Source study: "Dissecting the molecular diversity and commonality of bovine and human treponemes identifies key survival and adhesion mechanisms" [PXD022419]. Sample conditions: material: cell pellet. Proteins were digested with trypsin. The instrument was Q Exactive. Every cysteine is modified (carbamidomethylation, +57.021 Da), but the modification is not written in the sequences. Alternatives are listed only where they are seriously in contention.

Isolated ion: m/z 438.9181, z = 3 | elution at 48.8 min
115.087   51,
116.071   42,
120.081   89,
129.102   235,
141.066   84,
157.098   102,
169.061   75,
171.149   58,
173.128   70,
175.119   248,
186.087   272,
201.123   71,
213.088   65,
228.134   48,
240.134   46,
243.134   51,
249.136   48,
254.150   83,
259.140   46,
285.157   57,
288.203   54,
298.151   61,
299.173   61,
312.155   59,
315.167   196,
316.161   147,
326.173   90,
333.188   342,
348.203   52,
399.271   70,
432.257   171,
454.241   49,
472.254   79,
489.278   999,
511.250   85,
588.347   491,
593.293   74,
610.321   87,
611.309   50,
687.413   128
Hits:
1. ANIETVVVGVGTR [0.99]
Calculated mass: 1313.7303 Da
Explained intensity: 78%
Backbone bonds with an ion: 8 of 12
Observed mass: 1313.732 Da
Labelled peaks:
115.087   51 [unknown],
116.071   42 [unknown],
120.081   89 [unknown],
129.102   235 [internal-VG-CO],
141.066   84 [unknown],
157.098   102 [internal-VG],
169.061   75 [b2-NH3],
171.149   58 [unknown],
173.128   70 [internal-TV-CO],
175.119   248 [y1],
186.087   272 [b2],
201.123   71 [internal-TV],
213.088   65 [unknown],
228.134   48 [internal-NI],
240.134   46 [unknown],
243.134   51 [internal-IE],
249.136   48 [unknown],
254.150   83 [unknown],
259.140   46 [y2-NH3],
285.157   57 [unknown],
288.203   54 [unknown],
298.151   61 [unknown],
299.173   61 [b3],
312.155   59 [unknown],
315.167   196 [internal-GVGT],
316.161   147 [y3-NH3],
326.173   90 [unknown],
333.188   342 [y3],
348.203   52 [unknown],
399.271   70 [unknown],
432.257   171 [y4],
454.241   49 [unknown],
472.254   79 [y5-NH3],
489.278   999 [y5],
511.250   85 [b5-H2O],
588.347   491 [y6],
593.293   74 [unknown],
610.321   87 [b6-H2O],
611.309   50 [b6-NH3],
687.413   128 [y7]